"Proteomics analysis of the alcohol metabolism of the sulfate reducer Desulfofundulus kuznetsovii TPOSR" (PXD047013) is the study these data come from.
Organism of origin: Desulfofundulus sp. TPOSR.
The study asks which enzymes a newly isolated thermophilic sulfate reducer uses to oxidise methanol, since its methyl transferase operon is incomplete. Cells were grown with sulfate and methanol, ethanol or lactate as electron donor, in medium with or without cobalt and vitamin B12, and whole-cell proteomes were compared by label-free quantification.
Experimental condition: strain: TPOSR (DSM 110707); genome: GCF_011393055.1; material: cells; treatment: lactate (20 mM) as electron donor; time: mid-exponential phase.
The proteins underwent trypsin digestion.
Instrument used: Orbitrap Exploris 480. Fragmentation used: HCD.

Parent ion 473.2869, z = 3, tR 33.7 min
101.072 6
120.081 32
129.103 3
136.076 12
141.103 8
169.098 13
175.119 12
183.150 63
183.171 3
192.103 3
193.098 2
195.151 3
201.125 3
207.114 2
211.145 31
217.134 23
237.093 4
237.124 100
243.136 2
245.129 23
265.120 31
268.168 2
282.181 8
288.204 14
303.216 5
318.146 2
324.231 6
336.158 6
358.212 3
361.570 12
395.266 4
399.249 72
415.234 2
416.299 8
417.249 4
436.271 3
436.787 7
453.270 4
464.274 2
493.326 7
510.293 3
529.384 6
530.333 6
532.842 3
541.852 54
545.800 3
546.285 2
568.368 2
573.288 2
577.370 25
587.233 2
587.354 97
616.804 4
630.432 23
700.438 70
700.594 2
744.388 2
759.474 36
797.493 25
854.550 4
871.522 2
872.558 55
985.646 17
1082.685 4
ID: TYAPILETIIKR (very strong, 99%)
Mass error: +3.4 ppm
Bonds covered: 10 of 11
Measured neutral mass: 1416.839 Da
Specificity: one end was not made by the enzyme
Order taken from the database: T1-Y2
Labelled peaks:
136.08 → immonium Y
141.10 → int(AP-CO)
169.10 → int(AP)
175.12 → y1
183.15 → int(PI-CO)
211.15 → int(PI)
237.12 → a2
243.14 → int(LE)
265.12 → b2
282.18 → int(API)
303.22 → y2
318.15 → b3-H2O
324.23 → int(PIL)
336.16 → b3
361.57 → y9+++
395.27 → int(APIL)
416.30 → y3
436.79 → y7++
453.27 → int(PILE)
493.33 → y8++
529.38 → y4
532.84 → y9-H2O++
541.85 → y9++
568.37 → y10-H2O++
577.37 → y10++
630.43 → y5
759.47 → y6
854.55 → y7-H2O
872.56 → y7
985.65 → y8
1082.69 → y9